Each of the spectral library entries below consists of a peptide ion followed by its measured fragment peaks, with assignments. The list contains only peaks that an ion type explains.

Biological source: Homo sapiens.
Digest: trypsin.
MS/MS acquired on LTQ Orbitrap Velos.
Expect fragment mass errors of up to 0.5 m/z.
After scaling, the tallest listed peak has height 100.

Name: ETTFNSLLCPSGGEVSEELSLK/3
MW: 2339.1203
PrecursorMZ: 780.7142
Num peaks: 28
347.24 28 y3
460.25 6 y4
589.24 8 y5
657.27 7 y13-H2O(2+)
666.43 100 y13(2+)
680.24 7 b6
708.76 9 y14-H2O(2+)
717.71 92 y14(2+)
793.32 11 b7
805.35 41 y7
806.32 16 y7+i
874.85 6 y17(2+)
888.38 26 b8-H2O
889.32 32 b8-NH3
890.35 15 b8-NH3+i
904.41 23 y8
905.39 8 y8+i
906.38 68 b8
907.40 30 b8+i
931.34 6 y18(2+)
991.34 17 b9-H2O
997.85 15 b19(2+)
1009.37 48 b9
1010.34 23 b9+i
1041.05 13 b20(2+)
1289.47 5 b13-H2O
1331.55 10 y13
1436.71 5 b14
P(correct): 99%